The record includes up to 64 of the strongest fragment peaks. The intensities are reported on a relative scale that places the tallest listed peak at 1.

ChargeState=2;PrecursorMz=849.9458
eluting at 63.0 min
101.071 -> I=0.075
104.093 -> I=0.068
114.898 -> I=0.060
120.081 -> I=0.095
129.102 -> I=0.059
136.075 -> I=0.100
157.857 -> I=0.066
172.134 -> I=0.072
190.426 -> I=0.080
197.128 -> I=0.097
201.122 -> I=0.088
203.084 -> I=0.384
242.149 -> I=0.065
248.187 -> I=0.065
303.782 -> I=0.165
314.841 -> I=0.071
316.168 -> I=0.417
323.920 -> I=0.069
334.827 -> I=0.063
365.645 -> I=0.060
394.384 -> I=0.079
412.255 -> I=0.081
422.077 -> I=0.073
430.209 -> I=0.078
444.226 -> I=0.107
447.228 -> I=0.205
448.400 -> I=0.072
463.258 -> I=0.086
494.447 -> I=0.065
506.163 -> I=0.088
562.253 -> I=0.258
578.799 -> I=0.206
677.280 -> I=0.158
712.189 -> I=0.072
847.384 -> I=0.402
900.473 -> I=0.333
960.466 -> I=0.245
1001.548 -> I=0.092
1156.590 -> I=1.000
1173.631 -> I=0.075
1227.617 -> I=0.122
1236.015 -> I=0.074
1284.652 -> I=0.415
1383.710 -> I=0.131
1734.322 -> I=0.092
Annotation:
447.228	y5
562.253	y6
677.280	y7
847.384	y9
960.466	y10
1156.590	y12
578.799	y12²⁺
1227.617	y13
1284.652	y14
1383.710	y15
203.084	b2
316.168	b3
197.128	internal-PV
Peptide: AMLVGAPVIGLN(deam)DSGGAR
Probability: 99%
Mods: deamidation on N12 | Precursor error: -0.0 ppm | Cleavages seen: 10 of 17 | Source protein: Propionyl-CoA carboxylase beta chain, mitochondrial (LOC116286817, A0A6P8H929) | Location: 156-173 | Residues the ladder does not order: A1-M2, P7-V8, G10-L11, S14-R18

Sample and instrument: Sample organism: Actinia fragacea. Protein digestion was performed with trypsin. Instrument: Q Exactive HF (fragmentation by HCD).